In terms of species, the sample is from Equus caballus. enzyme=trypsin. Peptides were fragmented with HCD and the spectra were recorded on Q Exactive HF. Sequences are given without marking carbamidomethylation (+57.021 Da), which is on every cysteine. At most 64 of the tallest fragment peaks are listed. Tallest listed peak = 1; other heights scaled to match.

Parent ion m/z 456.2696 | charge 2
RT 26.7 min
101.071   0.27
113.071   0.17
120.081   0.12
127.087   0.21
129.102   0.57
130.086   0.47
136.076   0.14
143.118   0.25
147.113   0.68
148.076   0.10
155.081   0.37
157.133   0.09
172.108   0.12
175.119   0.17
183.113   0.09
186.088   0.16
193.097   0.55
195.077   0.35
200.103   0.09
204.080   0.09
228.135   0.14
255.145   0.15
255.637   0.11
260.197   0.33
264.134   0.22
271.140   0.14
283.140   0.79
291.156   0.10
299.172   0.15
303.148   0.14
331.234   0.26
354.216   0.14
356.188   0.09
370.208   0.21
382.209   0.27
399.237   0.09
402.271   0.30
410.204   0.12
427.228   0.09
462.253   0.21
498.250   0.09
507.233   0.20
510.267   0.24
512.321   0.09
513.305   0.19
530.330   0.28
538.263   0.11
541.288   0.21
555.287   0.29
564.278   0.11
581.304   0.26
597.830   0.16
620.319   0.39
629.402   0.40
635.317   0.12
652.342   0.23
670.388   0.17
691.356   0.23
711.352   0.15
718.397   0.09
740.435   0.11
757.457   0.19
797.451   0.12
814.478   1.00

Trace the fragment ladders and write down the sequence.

Precursor neutral mass is 910.525 Da (m/z 456.2696, charge state 2+).

With water plus a proton (19.018) as the starting point, the y ladder from the C-terminus reads:
y1 147.113: +128.095 = K
y2 260.197: +113.084 = L/I
y3 331.234: +71.037 = A
y4 402.271: +71.037 = A
y5 530.330: +128.059 = Q
y6 629.402: +99.072 = V
y7 757.457: +128.055 = Q
y8 814.478: +57.021 = G
Subtract the last y ion from the whole peptide (MH+): 97.05 = P

The b series is read from the N-terminus and starts from a proton (1.007):
b2 155.081: +154.074 = a gap, perhaps G + P
b3 283.140: +128.059 = Q
b4 382.209: +99.069 = V
b5 510.267: +128.058 = Q
b6 581.304: +71.037 = A
b7 652.342: +71.038 = A
(MH+ - H2O) less the final b ion: 241.18 = a gap, perhaps K + L/I

PGQVQAAIK, calculated mass 910.524 Da, is the peptide that was matched. Note that the steps do not separate L from I.

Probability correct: 99%
Fragment assignments:
| m/z | ion |
|---|---|
| 101.071 | immonium Q |
| 127.087 | a2 |
| 129.102 | y1-H2O |
| 130.086 | y1-NH3 |
| 147.113 | y1 |
| 155.081 | b2 |
| 172.108 | int QA-CO |
| 186.088 | int GQ |
| 200.103 | int QA |
| 228.135 | int QV |
| 255.145 | a3 |
| 260.197 | y2 |
| 271.140 | int QAA |
| 283.140 | b3 |
| 299.172 | int VQA |
| 331.234 | y3 |
| 354.216 | a4 |
| 370.208 | int VQAA |
| 382.209 | b4 |
| 402.271 | y4 |
| 427.228 | int QVQA |
| 510.267 | b5 |
| 513.305 | y5-NH3 |
| 530.330 | y5 |
| 564.278 | b6-NH3 |
| 581.304 | b6 |
| 629.402 | y6 |
| 635.317 | b7-NH3 |
| 652.342 | b7 |
| 740.435 | y7-NH3 |
| 757.457 | y7 |
| 797.451 | y8-NH3 |
| 814.478 | y8 |